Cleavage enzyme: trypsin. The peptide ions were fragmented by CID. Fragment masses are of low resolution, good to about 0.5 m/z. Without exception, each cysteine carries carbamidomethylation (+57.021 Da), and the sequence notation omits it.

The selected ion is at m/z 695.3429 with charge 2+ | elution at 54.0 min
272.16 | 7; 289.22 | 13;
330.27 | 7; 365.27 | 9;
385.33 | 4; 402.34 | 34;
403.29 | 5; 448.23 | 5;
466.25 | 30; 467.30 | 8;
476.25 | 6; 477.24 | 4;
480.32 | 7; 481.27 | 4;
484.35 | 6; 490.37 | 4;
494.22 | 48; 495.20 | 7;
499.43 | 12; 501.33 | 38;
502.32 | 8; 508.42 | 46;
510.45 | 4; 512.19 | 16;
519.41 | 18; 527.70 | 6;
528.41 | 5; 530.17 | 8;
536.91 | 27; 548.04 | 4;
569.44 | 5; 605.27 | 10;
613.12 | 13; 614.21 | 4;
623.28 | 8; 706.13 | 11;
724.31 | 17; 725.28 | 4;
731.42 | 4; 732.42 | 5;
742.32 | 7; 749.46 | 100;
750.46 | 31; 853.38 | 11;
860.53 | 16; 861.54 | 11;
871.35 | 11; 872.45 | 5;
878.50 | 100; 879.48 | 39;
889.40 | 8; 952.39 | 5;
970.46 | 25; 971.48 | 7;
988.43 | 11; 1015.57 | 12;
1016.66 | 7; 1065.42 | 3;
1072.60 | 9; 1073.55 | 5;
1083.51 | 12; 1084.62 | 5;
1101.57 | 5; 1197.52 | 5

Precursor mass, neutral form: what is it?
1388.671 Da [(m/z − 1.00728) × 2].

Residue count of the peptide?
The peptide has 12 residues.

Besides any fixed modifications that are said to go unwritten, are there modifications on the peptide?
None.

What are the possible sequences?
  ESTGHETFVINR (prob. 0.99)

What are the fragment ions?
y2-NH3 272.16 | y2 289.22 | y3-NH3 385.33 | y3 402.34 | y3 M+1 403.29 | b5-H2O 494.22 | b5-H2O M+1 495.20 | y8-H2O++ 499.43 | y4 501.33 | y4 M+1 502.32 | y8++ 508.42 | b5 512.19 | y9++ 536.91 | b6-H2O 623.28 | b7-H2O 724.31 | b7-H2O M+1 725.28 | y6-H2O 731.42 | y6-NH3 732.42 | b7 742.32 | y6 749.46 | y6 M+1 750.46 | y7-H2O 860.53 | y7-H2O M+1 861.54 | b8-H2O 871.35 | b8-H2O M+1 872.45 | y7 878.50 | y7 M+1 879.48 | b8 889.40 | b9-H2O 970.46 | b9-H2O M+1 971.48 | b9 988.43 | y8 1015.57 | y8 M+1 1016.66 | y9 1072.60 | b10-H2O 1083.51 | b10-H2O M+1 1084.62 | b10 1101.57 | b11-H2O 1197.52

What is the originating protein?
Activator of Hsp90 ATPase homologue 1/2-like C-terminal domain-containing protein (B9G79_01250, A0A1Z3N489, Bdellovibrio bacteriovorus), residues 151 to 162.

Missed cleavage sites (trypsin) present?
None present.